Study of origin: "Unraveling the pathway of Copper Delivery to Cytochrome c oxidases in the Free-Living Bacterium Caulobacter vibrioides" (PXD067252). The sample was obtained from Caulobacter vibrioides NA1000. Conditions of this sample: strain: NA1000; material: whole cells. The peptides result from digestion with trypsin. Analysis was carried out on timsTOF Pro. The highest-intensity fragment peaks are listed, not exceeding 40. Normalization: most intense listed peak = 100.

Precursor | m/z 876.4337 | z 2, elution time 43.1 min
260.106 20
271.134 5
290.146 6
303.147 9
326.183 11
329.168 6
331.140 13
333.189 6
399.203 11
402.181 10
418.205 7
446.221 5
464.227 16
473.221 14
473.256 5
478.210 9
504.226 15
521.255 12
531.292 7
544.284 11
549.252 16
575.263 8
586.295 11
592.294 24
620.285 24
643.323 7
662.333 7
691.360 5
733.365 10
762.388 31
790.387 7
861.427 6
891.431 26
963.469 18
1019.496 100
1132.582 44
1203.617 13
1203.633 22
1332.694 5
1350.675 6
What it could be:
- GMAAAFALGAEAVQMGTR	near certain
Elemental formula: C74H122N22O23S2
Monoisotopic mass: 1750.8495 Da
Error: +1.9 ppm
Protein: 2-nitropropane dioxygenase family protein (CCNA_01641, A0A0H3C7X3)
Taxon: Caulobacter vibrioides
Measured neutral mass: 1750.853 Da
Residues whose order the peaks leave open: G1-A3, G16-R18
What each peak is:
1019.496 y10+
1132.582 y11+
762.388 y7+
891.431 y8+
592.294 y5+
620.285 b7+
260.106 b3+
464.227 y4+
549.252 b6+
473.221 y9-NH3++
1203.617 y12+
331.140 b4+
521.255 a6+
733.365 b8+
402.181 b5+
303.147 a4+
575.263 y5-NH3+
790.387 b9+
1350.675 y13+
861.427 b10+
333.189 y3+
446.221 y4-H2O+
691.360 y6+
1332.694 y13-H2O+